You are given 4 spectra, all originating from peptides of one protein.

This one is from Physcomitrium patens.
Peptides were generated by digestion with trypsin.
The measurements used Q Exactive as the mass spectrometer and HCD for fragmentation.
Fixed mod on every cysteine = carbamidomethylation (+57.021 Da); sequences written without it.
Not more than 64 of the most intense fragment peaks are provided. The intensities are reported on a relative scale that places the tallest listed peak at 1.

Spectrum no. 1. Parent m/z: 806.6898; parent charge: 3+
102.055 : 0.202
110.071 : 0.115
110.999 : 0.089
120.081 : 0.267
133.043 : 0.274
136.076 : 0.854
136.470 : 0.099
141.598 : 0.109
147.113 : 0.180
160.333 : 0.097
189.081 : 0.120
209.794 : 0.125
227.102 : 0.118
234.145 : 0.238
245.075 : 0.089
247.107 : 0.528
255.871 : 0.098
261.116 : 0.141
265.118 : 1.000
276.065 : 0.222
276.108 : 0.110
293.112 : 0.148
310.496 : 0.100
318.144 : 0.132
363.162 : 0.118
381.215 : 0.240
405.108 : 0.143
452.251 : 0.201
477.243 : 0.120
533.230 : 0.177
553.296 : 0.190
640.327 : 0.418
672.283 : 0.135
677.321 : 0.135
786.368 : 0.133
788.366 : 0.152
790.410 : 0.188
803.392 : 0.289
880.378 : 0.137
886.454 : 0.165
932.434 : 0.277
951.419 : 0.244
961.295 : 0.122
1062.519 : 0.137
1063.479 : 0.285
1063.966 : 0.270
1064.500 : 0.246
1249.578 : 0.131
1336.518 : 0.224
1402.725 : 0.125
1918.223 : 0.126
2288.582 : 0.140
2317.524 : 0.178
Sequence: EYPELHEAICDEEYSTAFSK, 0.99
Peak assignments:
102.055	a1
110.071	immonium H
120.081	immonium F
133.043	immonium C(cam)
136.076	immonium Y
147.113	y1
227.102	PE internal
234.145	y2
245.075	DE internal
265.118	a2
276.065	CD internal
293.112	b2
381.215	y3
405.108	CDE internal
452.251	y4
477.243	PELH internal
553.296	y5
640.327	y6
677.321	PELHEA internal
786.368	y7-NH3
803.392	y7
880.378	b7-H2O
932.434	y8
951.419	b8-H2O
1063.479	y18 2+
1064.500	b9-H2O
1336.518	y11

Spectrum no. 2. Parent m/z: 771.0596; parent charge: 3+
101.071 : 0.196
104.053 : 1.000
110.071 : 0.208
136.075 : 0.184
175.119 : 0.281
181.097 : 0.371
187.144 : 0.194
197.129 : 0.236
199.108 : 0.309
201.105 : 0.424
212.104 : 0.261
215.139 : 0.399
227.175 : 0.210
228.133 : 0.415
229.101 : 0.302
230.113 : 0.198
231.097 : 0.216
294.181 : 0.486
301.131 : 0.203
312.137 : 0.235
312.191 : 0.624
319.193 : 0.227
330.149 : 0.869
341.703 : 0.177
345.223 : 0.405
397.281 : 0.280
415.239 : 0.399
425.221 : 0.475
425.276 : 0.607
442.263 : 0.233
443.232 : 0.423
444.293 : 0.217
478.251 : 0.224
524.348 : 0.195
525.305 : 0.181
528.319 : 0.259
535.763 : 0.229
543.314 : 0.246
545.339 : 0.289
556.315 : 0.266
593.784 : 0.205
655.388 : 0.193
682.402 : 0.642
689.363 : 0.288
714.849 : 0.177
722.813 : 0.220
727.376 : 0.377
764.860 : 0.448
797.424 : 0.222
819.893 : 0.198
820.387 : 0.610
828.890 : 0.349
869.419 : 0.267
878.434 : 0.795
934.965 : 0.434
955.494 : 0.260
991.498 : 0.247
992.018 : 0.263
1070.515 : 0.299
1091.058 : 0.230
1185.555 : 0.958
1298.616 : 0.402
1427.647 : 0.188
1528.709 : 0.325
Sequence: MPTLIVQTEIDDSADHTVGLR, 0.99
Peak assignments:
101.071	immonium Q
104.053	immonium M
110.071	immonium H
175.119	y1
181.097	PT-H2O internal
187.144	TL-CO internal
197.129	TL-H2O internal
199.108	PT internal
201.105	a2
212.104	QT-H2O internal
215.139	TL internal
227.175	LI internal
228.133	VQ internal
229.101	b2
230.113	QT internal
231.097	TE internal
294.181	PTL-H2O internal
312.137	b3-H2O
312.191	PTL internal
330.149	b3
341.703	y6 2+
345.223	y3
415.239	a4
425.221	b4-H2O
425.276	PTLI internal
442.263	IVQT internal
443.232	b4
444.293	y4
478.251	y9 2+
528.319	y5-NH3
535.763	y10 2+
545.339	y5
556.315	b5
655.388	b6
682.402	y6
727.376	y20 3+
764.860	y14 2+
797.424	y7
819.893	y15-H2O 2+
820.387	y15-NH3 2+
828.890	y15 2+
869.419	y16-H2O 2+
878.434	y16 2+
934.965	y17 2+
955.494	y9
991.498	y18 2+
1070.515	y10
1185.555	y11
1298.616	y12
1528.709	y14

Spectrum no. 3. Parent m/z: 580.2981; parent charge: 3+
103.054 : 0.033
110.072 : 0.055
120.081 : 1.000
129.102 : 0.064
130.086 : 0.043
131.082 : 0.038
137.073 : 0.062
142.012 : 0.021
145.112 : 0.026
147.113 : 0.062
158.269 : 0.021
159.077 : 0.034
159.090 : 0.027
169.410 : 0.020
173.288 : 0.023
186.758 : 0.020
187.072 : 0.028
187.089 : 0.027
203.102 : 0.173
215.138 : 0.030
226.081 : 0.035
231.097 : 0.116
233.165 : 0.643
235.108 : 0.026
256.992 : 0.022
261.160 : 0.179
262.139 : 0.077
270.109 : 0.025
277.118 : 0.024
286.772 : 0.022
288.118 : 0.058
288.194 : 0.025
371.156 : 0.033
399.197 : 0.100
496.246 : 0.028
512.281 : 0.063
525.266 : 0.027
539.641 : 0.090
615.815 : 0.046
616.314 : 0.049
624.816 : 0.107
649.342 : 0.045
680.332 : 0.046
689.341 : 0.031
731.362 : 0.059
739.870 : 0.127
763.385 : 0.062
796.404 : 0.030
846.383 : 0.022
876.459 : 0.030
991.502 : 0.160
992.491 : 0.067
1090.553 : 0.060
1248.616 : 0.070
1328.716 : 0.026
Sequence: FLTEGTVDINHLHDK, 0.99
Peak assignments:
110.072	immonium H
120.081	immonium F
129.102	y1-H2O
130.086	y1-NH3
131.082	GT-CO internal
147.113	y1
159.077	GT internal
187.072	EG internal
203.102	TE-CO internal
215.138	LT internal
231.097	TE internal
233.165	a2
261.160	b2
262.139	y2
270.109	TEG-H2O internal
288.118	TEG internal
399.197	y3
496.246	y8 2+
512.281	y4
615.815	y11-H2O 2+
616.314	y11-NH3 2+
624.816	y11 2+
649.342	y5
680.332	y12-H2O 2+
689.341	y12 2+
731.362	y13-NH3 2+
739.870	y13 2+
763.385	y6
796.404	y14 2+
876.459	y7
991.502	y8
1090.553	b10
1248.616	y11

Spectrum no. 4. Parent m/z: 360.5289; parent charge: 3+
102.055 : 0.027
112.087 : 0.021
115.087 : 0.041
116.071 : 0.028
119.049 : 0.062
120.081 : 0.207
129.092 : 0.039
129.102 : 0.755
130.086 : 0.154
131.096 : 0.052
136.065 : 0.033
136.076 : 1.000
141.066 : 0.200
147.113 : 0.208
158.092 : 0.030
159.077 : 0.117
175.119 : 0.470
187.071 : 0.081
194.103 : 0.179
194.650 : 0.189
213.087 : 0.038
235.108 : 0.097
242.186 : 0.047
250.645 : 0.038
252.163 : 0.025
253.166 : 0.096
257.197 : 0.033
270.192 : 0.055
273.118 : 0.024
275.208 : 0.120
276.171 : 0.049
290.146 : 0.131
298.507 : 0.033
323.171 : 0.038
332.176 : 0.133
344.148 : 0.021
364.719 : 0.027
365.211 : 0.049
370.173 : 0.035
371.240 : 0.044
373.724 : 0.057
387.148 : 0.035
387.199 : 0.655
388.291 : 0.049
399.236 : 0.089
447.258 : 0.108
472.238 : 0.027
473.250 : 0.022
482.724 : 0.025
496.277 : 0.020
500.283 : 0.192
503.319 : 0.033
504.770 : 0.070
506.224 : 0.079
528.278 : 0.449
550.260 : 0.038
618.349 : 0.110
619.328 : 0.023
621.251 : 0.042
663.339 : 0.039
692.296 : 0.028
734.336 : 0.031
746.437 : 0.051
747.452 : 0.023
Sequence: ADFKDDIKK, 0.99
Peak assignments:
120.081	immonium F
129.102	y1-H2O
130.086	y1-NH3
147.113	y1
159.077	a2
187.071	b2
194.650	y3 2+
252.163	y4 2+
257.197	y2-H2O
275.208	y2
298.507	y7 3+
364.719	y6-H2O 2+
365.211	y6-NH3 2+
373.724	y6 2+
388.291	y3
447.258	y7 2+
472.238	KDDI internal
503.319	y4
504.770	y8 2+
506.224	DFKD internal
618.349	y5
692.296	b6
746.437	y6

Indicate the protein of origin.
Serine aminopeptidase S33 domain-containing protein (LOC112296038, A9U2A2).

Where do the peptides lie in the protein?
ADFKDDIKK (175-183), EYPELHEAICDEEYSTAFSK (223-242), MPTLIVQTEIDDSADHTVGLR (359-379), FLTEGTVDINHLHDK (435-449).

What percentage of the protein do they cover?
14%, that is 65 of 469 residues.